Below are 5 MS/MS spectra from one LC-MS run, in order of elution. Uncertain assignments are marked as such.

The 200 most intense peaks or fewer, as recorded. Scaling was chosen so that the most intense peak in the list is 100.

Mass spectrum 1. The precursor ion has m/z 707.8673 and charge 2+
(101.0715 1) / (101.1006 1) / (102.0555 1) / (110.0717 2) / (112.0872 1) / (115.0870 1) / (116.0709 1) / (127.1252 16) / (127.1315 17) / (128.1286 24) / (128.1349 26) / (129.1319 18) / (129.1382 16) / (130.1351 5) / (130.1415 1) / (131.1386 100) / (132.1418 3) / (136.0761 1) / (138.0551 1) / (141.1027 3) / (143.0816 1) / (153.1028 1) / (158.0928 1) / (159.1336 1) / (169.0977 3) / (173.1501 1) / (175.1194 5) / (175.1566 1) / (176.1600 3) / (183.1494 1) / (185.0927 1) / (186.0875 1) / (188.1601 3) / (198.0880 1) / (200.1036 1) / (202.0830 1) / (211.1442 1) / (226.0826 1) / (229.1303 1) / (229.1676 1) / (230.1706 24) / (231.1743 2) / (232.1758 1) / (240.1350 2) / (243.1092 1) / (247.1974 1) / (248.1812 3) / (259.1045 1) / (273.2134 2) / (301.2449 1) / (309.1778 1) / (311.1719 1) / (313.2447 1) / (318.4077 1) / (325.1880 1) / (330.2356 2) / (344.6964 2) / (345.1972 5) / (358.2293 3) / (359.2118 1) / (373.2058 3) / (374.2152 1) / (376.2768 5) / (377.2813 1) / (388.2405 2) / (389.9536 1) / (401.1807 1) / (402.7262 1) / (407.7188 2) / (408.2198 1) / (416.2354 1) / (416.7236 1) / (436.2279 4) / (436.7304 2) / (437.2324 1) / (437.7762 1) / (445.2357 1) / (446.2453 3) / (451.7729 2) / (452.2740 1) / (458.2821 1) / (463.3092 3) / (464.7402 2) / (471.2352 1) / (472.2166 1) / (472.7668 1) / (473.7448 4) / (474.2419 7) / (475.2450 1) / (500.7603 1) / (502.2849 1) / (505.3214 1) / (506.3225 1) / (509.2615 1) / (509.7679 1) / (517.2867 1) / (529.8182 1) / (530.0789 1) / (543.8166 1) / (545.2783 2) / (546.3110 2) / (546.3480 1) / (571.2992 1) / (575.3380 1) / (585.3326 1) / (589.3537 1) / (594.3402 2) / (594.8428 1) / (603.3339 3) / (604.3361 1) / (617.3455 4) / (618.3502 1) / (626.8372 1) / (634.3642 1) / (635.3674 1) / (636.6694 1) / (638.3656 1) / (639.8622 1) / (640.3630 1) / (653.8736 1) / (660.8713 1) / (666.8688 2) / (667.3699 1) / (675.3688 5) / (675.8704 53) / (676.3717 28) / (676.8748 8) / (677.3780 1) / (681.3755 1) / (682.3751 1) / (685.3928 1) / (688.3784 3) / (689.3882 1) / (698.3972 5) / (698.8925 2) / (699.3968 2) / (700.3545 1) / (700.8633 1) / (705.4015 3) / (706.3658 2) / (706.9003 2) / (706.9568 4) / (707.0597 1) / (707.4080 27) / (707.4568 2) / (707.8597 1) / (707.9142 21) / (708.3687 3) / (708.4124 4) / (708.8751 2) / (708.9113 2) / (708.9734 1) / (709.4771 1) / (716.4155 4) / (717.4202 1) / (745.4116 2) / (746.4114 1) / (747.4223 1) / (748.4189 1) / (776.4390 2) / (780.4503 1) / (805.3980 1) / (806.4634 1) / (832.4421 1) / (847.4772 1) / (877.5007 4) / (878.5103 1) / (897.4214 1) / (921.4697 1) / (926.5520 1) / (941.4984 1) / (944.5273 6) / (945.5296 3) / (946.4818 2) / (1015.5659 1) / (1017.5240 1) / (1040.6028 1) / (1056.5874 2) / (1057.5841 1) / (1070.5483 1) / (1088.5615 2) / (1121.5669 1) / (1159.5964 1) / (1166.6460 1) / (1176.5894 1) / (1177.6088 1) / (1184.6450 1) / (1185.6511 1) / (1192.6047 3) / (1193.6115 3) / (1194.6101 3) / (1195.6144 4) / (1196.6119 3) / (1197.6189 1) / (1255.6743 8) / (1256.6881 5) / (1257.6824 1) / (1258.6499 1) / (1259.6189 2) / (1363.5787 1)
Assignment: (+229.16)-DEPYAM(+15.99)SK(+229.16) - moderate
Peak annotations: 102.0555 imm E, 127.1252 reporter ion, 127.1315 reporter ion, 128.1286 reporter ion, 128.1349 reporter ion, 129.1319 reporter ion, 129.1382 reporter ion, 130.1351 reporter ion, 130.1415 reporter ion, 131.1386 reporter ion, 132.1418 reporter ion isotope, 136.0761 imm Y, 230.1706 whole tag, 231.1743 whole tag isotope, 232.1758 whole tag 2nd isotope, 345.1972 b1+, 376.2768 y1+, 377.2813 y1+ isotope, 446.2453 a2+, 463.3092 y2+, 474.2419 b2+, 475.2450 b2+ isotope, 546.3480 y3-CH4SO+, 571.2992 b3+, 675.8704 prec-CH4SO++, 676.3717 prec-CH4SO++ isotope, 676.8748 prec-CH4SO++ 2nd isotope, 677.3780 prec-CH4SO++ 3rd isotope, 681.3755 y4+, 682.3751 y4+ isotope, 780.4503 y5-CH4SO+, 805.3980 b5+, 877.5007 y6-CH4SO+, 878.5103 y6-CH4SO+ isotope, 941.4984 y6+, 1070.5483 y7+

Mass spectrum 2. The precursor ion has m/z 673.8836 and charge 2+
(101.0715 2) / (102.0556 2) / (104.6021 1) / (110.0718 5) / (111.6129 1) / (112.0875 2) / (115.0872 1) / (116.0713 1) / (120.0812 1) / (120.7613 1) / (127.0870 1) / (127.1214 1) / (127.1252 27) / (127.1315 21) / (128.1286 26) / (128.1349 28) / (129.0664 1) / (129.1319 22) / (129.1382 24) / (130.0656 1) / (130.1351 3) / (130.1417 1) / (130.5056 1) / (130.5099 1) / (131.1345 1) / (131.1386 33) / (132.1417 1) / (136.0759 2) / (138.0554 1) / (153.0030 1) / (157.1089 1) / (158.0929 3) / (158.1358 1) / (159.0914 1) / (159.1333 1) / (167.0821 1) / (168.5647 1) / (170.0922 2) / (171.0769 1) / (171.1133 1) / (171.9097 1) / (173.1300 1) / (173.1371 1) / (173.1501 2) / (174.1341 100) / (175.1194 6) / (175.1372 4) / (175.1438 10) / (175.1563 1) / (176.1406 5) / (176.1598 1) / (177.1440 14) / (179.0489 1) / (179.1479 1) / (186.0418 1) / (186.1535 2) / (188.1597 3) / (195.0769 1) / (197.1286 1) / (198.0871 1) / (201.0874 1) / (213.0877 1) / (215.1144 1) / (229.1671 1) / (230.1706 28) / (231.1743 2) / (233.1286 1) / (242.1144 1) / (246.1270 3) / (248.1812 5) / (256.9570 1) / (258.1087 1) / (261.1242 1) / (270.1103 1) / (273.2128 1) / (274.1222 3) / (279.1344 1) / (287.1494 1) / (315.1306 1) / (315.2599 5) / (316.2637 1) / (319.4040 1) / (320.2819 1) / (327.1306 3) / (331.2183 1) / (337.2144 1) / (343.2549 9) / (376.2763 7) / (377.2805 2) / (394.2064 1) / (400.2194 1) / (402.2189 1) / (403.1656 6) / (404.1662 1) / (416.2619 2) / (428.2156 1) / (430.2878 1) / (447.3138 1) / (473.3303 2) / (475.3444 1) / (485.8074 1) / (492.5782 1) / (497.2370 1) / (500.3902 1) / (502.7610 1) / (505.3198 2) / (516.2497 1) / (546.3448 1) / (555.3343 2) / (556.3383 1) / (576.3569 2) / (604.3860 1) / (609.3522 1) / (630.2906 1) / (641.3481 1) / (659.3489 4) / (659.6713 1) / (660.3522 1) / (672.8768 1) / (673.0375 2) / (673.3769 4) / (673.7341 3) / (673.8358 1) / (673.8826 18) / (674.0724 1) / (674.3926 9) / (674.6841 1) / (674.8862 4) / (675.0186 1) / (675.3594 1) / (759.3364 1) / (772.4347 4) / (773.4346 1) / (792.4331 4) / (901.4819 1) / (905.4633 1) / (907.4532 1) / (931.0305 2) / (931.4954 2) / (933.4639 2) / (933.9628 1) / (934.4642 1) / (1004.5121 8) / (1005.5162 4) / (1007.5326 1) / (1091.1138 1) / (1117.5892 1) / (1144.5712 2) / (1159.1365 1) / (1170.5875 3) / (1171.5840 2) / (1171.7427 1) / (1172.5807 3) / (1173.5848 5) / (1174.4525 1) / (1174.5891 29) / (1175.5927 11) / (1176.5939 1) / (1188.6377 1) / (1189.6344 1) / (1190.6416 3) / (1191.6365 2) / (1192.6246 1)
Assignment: (+229.16)-LPDSEAEK(+229.16) - moderate
Peak annotations: 102.0556 imm E, 127.1214 reporter ion, 127.1252 reporter ion, 127.1315 reporter ion, 128.1286 reporter ion, 128.1349 reporter ion, 129.1319 reporter ion, 129.1382 reporter ion, 130.1351 reporter ion, 130.1417 reporter ion, 131.1345 reporter ion, 131.1386 reporter ion, 132.1417 reporter ion isotope, 230.1706 whole tag, 231.1743 whole tag isotope, 315.2599 a1+, 316.2637 a1+ isotope, 343.2549 b1+, 376.2763 y1+, 377.2805 y1+ isotope, 502.7610 y7++, 505.3198 y2+, 555.3343 b3+, 556.3383 b3+ isotope, 576.3569 y3+, 673.8826 prec++, 792.4331 y5+, 907.4532 y6+, 1004.5121 y7+, 1005.5162 y7+ isotope

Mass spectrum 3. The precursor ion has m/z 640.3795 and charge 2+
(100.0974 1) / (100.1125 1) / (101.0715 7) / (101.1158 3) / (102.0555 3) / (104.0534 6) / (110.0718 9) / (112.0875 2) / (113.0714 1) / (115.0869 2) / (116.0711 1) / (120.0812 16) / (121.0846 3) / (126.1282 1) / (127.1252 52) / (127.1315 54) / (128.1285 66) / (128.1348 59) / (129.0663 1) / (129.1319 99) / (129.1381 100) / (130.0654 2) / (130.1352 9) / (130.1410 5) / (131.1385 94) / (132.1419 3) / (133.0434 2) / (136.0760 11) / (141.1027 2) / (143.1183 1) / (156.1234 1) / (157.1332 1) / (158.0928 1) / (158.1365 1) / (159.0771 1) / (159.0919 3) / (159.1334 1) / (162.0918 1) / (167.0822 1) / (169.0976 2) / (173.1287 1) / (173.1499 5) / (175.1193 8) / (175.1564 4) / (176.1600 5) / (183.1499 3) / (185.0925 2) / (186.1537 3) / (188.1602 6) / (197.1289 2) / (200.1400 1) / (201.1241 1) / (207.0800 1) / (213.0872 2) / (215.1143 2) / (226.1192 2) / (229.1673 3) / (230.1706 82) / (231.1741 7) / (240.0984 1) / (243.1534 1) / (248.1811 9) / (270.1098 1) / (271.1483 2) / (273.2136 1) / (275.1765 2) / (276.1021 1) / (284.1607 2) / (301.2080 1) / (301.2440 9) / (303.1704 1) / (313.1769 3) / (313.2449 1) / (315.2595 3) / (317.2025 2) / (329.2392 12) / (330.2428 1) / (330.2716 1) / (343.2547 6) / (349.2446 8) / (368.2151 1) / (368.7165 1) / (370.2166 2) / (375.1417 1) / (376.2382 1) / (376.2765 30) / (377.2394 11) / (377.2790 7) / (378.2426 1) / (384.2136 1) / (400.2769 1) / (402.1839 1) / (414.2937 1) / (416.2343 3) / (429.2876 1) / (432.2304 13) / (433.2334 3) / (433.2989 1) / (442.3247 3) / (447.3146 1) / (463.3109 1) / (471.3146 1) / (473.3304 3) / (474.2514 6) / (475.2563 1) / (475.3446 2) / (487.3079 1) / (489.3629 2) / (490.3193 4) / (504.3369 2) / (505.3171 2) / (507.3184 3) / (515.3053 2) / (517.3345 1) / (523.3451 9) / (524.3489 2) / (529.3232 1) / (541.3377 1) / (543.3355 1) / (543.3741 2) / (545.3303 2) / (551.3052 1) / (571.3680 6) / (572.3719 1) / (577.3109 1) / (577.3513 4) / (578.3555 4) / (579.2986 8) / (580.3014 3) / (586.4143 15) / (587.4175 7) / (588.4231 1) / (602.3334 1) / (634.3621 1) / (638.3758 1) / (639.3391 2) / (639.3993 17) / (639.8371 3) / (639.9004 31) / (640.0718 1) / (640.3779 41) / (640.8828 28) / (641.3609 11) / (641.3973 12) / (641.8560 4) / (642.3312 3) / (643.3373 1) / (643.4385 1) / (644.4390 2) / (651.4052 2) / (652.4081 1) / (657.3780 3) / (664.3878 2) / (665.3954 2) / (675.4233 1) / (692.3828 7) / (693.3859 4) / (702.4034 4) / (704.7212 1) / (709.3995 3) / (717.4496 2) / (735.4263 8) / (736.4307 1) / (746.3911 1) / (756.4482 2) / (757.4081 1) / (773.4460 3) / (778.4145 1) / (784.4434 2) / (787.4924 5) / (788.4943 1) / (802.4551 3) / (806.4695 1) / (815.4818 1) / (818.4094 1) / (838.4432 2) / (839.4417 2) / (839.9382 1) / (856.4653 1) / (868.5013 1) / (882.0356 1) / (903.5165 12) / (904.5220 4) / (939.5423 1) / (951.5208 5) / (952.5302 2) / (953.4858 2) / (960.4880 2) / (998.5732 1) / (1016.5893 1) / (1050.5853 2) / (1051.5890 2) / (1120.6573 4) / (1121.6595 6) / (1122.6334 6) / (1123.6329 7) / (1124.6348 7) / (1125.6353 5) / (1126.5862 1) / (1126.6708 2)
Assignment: (+229.16)-VLEMAMK(+229.16) - high
Mods: a TMT 6/10/11-plex tag on the N-terminus and a TMT 6/10/11-plex tag on K7; Molecular formula: C51[13C]8H104N10[15N]2O14S2; Mass error: -0.1 ppm; Order taken from the database: none
Peak annotations: 102.0555 imm E, 104.0534 imm M, 126.1282 reporter ion, 127.1252 reporter ion, 127.1315 reporter ion, 128.1285 reporter ion, 128.1348 reporter ion, 129.1319 reporter ion, 129.1381 reporter ion, 130.1352 reporter ion, 130.1410 reporter ion, 131.1385 reporter ion, 132.1419 reporter ion isotope, 230.1706 whole tag, 231.1741 whole tag isotope, 301.2440 a1+, 329.2392 b1+, 330.2428 b1+ isotope, 376.2765 y1+, 377.2790 y1+ isotope, 442.3247 b2+, 507.3184 y2+, 543.3741 a3+, 571.3680 b3+, 572.3719 b3+ isotope, 640.3779 prec++, 640.8828 prec++ isotope, 702.4034 b4+, 709.3995 y4+, 773.4460 b5+, 838.4432 y5+, 839.4417 y5+ isotope, 951.5208 y6+, 952.5302 y6+ isotope

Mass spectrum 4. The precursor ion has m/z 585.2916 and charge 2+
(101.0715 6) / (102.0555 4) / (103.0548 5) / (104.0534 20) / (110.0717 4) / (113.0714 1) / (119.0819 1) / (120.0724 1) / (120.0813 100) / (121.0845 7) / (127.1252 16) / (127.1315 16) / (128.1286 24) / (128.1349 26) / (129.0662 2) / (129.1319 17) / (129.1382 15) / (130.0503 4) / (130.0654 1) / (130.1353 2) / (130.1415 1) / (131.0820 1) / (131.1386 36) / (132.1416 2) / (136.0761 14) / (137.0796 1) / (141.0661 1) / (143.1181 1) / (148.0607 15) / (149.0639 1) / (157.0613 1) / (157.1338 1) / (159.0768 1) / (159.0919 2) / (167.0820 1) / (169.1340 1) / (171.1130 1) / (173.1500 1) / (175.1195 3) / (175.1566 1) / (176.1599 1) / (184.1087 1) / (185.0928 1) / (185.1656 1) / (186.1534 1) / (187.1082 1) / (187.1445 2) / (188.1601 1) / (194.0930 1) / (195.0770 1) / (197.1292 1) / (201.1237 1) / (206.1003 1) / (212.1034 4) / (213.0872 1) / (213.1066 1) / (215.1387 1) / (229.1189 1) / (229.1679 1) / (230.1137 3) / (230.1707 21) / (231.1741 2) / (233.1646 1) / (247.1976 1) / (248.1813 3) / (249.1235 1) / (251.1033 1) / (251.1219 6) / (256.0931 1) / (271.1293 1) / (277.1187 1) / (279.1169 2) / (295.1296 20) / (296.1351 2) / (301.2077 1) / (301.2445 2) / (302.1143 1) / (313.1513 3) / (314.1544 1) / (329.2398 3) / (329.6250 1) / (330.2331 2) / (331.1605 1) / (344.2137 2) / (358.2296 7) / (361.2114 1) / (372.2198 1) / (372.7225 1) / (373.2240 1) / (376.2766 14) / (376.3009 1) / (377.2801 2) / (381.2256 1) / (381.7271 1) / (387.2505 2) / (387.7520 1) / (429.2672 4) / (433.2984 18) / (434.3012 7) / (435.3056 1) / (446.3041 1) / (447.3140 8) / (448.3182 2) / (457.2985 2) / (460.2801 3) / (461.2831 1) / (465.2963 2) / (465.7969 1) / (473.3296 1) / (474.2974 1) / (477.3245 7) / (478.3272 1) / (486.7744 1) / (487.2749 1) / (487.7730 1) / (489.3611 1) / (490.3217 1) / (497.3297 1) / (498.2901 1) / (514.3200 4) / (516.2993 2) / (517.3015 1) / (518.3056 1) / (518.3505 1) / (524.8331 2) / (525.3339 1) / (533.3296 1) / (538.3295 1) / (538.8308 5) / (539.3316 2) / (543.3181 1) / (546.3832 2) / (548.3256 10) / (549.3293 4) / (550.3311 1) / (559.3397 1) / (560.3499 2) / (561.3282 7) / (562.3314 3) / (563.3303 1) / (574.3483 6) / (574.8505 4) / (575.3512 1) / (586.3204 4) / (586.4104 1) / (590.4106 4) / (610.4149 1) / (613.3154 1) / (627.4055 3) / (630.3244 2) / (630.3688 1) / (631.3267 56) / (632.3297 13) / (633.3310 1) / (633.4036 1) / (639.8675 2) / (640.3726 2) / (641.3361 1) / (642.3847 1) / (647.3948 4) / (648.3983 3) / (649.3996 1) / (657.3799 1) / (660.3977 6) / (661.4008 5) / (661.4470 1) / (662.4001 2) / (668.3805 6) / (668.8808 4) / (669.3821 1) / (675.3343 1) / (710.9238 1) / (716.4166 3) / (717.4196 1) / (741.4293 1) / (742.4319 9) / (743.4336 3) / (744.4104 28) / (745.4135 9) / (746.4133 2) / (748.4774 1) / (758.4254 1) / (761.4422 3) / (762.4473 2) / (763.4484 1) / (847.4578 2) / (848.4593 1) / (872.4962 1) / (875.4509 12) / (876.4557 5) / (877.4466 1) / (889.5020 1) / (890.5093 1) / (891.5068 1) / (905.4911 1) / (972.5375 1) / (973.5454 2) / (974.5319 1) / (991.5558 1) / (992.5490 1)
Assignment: (+229.16)-QASDIMFE - high
Mods: a TMT 6/10/11-plex tag on the N-terminus; Molecular formula: C48[13C]4H81N10[15N]O17S; Mass error: +4.2 ppm; Order taken from the database: none
Peak annotations: 101.0715 imm Q, 102.0555 imm E, 104.0534 imm M, 120.0813 imm F, 121.0845 imm F isotope, 127.1252 reporter ion, 127.1315 reporter ion, 128.1286 reporter ion, 128.1349 reporter ion, 129.1319 reporter ion, 129.1382 reporter ion, 130.0503 y1-H2O+, 130.1353 reporter ion, 130.1415 reporter ion, 131.0820 int AS-CO, 131.1386 reporter ion, 132.1416 reporter ion isotope, 141.0661 int AS-H2O, 148.0607 y1+, 149.0639 y1+ isotope, 159.0768 int AS, 201.1237 int DI-CO, 229.1189 int DI, 230.1707 whole tag, 231.1741 whole tag isotope, 251.1219 int MF-CO, 277.1187 y2-H2O+, 279.1169 int MF, 295.1296 y2+, 296.1351 y2+ isotope, 330.2331 a1+, 358.2296 b1+, 429.2672 b2+, 498.2901 b3-H2O+, 516.2993 b3+, 517.3015 b3+ isotope, 518.3056 b3+ 2nd isotope, 613.3154 b4-H2O+, 631.3267 b4+, 632.3297 b4+ isotope, 633.3310 b4+ 2nd isotope, 716.4166 a5+, 717.4196 a5+ isotope, 744.4104 b5+, 745.4135 b5+ isotope, 746.4133 b5+ 2nd isotope, 847.4578 a6+, 848.4593 a6+ isotope, 875.4509 b6+, 876.4557 b6+ isotope
Probably mixed in: (+229.16)-VMTVTQTLVDGK(+229.16) (3+), giving 376.2766 y1+, 433.2984 y2+, 460.2801 b2+, 548.3256 y3+, 561.3282 b3+, 647.3948 y4+, 660.3977 b4+, 761.4422 b5+, 889.5020 b6+

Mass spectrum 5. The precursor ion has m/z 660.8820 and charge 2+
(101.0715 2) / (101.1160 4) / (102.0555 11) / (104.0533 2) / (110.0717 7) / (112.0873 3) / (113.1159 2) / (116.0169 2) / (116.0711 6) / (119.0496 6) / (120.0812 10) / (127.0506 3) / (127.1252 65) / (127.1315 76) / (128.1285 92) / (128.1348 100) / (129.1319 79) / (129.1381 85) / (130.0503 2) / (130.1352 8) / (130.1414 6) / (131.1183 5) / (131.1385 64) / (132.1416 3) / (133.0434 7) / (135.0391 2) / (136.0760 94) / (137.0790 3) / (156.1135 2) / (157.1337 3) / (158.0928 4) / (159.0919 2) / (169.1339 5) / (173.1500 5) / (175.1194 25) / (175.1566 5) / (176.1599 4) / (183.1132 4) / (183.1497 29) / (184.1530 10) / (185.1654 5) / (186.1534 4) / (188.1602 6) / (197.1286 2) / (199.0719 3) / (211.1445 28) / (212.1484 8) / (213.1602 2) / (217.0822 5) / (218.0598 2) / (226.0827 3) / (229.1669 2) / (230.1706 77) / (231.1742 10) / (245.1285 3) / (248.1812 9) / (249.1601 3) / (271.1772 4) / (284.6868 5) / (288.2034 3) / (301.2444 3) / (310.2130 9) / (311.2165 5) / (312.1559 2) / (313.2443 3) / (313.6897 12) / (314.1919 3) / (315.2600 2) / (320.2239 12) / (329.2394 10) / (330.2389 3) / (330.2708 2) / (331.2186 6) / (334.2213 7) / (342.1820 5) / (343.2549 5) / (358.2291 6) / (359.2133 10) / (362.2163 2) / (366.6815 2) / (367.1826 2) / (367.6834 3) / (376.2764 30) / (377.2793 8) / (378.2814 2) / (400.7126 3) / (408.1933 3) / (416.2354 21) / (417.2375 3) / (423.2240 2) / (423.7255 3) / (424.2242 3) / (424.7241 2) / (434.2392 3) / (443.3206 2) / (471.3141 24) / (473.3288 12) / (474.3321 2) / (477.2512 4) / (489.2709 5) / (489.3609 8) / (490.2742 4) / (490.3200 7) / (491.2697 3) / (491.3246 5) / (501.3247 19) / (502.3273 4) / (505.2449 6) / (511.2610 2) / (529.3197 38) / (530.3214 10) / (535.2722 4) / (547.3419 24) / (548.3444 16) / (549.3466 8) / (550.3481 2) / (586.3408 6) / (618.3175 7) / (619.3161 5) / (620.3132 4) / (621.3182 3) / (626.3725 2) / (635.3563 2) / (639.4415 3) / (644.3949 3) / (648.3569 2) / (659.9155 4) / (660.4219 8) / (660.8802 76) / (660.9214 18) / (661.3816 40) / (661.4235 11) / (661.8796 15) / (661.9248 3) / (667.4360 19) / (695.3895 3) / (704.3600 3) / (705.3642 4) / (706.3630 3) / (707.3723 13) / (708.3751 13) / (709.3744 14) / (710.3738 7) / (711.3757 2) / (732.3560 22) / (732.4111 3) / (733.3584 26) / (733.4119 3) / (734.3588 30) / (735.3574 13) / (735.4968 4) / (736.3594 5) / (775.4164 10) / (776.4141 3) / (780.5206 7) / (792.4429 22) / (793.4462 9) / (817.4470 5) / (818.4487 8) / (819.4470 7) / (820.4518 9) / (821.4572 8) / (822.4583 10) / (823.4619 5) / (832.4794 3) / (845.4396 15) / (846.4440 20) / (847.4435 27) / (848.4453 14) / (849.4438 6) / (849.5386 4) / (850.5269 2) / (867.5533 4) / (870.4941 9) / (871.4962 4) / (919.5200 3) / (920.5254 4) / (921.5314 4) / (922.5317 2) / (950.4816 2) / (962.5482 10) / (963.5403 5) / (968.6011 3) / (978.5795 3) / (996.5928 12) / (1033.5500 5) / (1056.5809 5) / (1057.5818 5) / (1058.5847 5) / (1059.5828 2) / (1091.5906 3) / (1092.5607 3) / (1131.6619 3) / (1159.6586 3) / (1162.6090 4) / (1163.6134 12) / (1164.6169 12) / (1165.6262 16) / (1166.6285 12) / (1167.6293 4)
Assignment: (+229.16)-EGIPPFYIR - high
Mods: a TMT 6/10/11-plex tag on the N-terminus; Molecular formula: C61[13C]4H98N13[15N]O15; Mass error: +4.1 ppm; Order taken from the database: P5-F6
Peak annotations: 102.0555 imm E, 112.0873 imm R-NH3, 120.0812 imm F, 127.1252 reporter ion, 127.1315 reporter ion, 128.1285 reporter ion, 128.1348 reporter ion, 129.1319 reporter ion, 129.1381 reporter ion, 130.1352 reporter ion, 130.1414 reporter ion, 131.1385 reporter ion, 132.1416 reporter ion isotope, 136.0760 imm Y, 137.0790 imm Y isotope, 158.0928 y1-NH3+, 175.1194 y1+, 230.1706 whole tag, 231.1742 whole tag isotope, 271.1772 y2-NH3+, 288.2034 y2+, 331.2186 a1+, 342.1820 int PPF, 359.2133 b1+, 408.1933 int PFY, 416.2354 b2+, 417.2375 b2+ isotope, 424.2242 int FYI, 434.2392 y3-NH3+, 501.3247 a3+, 502.3273 a3+ isotope, 505.2449 int PPFY, 529.3197 b3+, 530.3214 b3+ isotope, 626.3725 b4+, 660.8802 prec++, 661.3816 prec++ isotope, 661.8796 prec++ 2nd isotope, 695.3895 y5+, 775.4164 y6-NH3+, 776.4141 y6-NH3+ isotope, 792.4429 y6+, 793.4462 y6+ isotope, 870.4941 b6+, 871.4962 b6+ isotope, 962.5482 y8+, 1033.5500 b7+
Probably mixed in: (+229.16)-QIDFVLK(+229.16) (2+), giving 376.2764 y1+, 471.3141 b2+, 489.3609 y2+, 586.3408 b3+, 733.4119 b4+, 735.4968 y4+, 832.4794 b5+, 850.5269 y5+

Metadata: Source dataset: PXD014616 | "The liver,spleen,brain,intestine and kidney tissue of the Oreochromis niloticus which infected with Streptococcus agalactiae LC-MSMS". Sample: Oreochromis niloticus niloticus. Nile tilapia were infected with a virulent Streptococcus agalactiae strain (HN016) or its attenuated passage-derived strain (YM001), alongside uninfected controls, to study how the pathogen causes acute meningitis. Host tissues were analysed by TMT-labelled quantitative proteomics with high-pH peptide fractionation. Tissue lysis in urea/SDS, reduction, alkylation, trypsin digestion, TMT labelling, pooling, high-pH reversed-phase fractionation, then nanoLC C18 with Q Exactive MS/MS (m/z 350-1300). Conditions of this sample: fraction: 5. The digesting enzyme was trypsin. Fragmentation: HCD; instrument: Q Exactive.